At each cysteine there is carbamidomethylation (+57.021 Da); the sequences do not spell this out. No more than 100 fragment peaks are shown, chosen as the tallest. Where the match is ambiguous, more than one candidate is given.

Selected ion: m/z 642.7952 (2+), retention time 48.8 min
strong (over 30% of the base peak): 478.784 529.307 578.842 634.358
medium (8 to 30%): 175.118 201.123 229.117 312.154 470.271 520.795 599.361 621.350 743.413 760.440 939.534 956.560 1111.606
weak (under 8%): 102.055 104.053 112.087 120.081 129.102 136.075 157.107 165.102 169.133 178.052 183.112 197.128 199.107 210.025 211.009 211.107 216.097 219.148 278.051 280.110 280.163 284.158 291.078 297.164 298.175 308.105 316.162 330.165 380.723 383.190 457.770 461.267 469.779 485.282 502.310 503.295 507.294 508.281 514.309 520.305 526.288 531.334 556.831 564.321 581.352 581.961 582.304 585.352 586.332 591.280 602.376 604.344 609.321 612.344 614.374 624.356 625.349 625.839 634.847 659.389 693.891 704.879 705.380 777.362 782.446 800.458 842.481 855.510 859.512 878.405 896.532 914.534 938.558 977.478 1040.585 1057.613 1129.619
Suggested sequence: FCVTWNTNSR [strong]
Mods: only the fixed ones
Chemical formula: C55H81N17O17S
Calculated mass: 1283.5717 Da
Precursor mass error: +3.2 ppm
Bonds covered: 5 of 9
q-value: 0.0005
From protein: Transducin beta-like protein 3 (TBL3, Q12788)
Location: 717-726
Species: Homo sapiens
Order not shown by the fragments: F1-C2, N6-S9
Marked peaks:
ion	m/z
imm R-NH3	112.087
imm F	120.081
y1-H2O	157.107
y1	175.118
a2	280.110
b2	308.105
y5	591.280
y6	777.362
y7	878.405
y8	977.478

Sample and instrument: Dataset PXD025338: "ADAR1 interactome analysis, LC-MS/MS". Sample organism: Homo sapiens. Digestion was done with trypsin. Measured on Q Exactive (HCD).